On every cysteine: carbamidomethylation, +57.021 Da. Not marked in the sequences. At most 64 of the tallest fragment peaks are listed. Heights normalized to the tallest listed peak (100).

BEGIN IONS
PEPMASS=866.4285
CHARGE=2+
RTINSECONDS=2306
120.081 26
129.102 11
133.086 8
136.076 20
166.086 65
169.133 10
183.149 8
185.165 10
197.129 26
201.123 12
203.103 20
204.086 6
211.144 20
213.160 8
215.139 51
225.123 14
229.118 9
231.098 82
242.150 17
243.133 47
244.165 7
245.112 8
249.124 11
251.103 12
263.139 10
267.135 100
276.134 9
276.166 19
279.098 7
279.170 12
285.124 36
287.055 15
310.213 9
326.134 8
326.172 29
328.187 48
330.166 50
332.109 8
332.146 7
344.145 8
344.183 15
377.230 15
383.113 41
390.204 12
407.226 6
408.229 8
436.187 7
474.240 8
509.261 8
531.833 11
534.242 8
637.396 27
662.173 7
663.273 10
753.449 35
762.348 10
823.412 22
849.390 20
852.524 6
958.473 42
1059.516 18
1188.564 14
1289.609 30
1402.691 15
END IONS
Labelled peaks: 534.242 (y4+); 762.348 (y6+); 958.473 (y8+); 1059.516 (y9+); 1188.564 (y10+); 1289.609 (y11+); 1402.691 (y12+); 231.098 (b2+); 330.166 (b3+); 129.102 (y1-H2O+); 203.103 (a2+); 326.172 (internal-ITE-H2O); 328.187 (internal-VVE); 332.146 (internal-TET); 344.183 (internal-ITE)
Ranking:
1. TEVITETPVVEEEEK 99%
Monoisotopic mass: 1730.8462 Da | Mass error: -2.2 ppm | Backbone bonds with an ion: 8 of 14 | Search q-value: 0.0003 | Measured neutral mass: 1730.842 Da

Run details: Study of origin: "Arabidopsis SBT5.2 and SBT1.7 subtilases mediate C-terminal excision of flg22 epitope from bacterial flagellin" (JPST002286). Recorded for this sample: organism: Arabidopsis thaliana; strain: Columbia; material: leaf apoplastic fluid; genotype: wild type; extract: Lys-C/trypsin digest. The protein sample was treated with trypsin for digestion. Instrument: Q Exactive (fragmentation by HCD).